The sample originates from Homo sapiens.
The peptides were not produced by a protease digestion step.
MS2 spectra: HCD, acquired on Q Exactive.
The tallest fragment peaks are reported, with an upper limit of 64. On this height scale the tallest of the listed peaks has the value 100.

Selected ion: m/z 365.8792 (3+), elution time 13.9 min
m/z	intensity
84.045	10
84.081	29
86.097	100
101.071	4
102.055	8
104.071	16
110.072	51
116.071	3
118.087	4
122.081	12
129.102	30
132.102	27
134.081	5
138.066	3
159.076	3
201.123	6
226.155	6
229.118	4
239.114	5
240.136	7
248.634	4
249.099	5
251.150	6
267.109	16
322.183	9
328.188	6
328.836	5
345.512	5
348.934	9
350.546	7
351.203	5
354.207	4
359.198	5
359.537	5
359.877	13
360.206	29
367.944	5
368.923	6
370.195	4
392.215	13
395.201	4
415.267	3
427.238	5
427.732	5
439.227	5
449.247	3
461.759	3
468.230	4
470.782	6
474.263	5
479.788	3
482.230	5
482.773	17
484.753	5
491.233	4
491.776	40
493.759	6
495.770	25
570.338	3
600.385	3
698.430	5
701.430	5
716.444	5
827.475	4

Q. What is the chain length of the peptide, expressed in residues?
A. The peptide is 9 residues long.

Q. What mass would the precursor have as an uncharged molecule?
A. The m/z less the proton mass (1.00728), all multiplied by 3, is 1094.616 Da.

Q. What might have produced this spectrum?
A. HEKTSRPKL
Probability correct: 99%
Alternative assignments: none close

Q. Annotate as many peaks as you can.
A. 84.045 [E-H2O immonium] | 84.081 [K-NH3 immonium] | 86.097 [L/I immonium] | 102.055 [E immonium] | 110.072 [H immonium] | 132.102 [y1] | 226.155 [int. PK] | 239.114 [a2] | 249.099 [b2-H2O] | 267.109 [b2] | 359.877 [parent-H2O 3+] | 360.206 [parent-NH3 3+] | 370.195 [b6 2+] | 395.201 [b3] | 415.267 [y7 2+] | 470.782 [y8-H2O 2+] | 474.263 [b8-NH3 2+] | 479.788 [y8 2+] | 482.773 [b8 2+] | 600.385 [y5] | 701.430 [y6]

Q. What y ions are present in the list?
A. y1, y5, y6, y7 and y8.

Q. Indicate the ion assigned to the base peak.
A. m/z: 86.097 | Ion: L/I immonium | Description: the immonium ion of leucine or isoleucine

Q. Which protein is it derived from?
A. Serine/threonine-protein kinase WNK1 (WNK1, Q9H4A3), residues 1112 to 1120.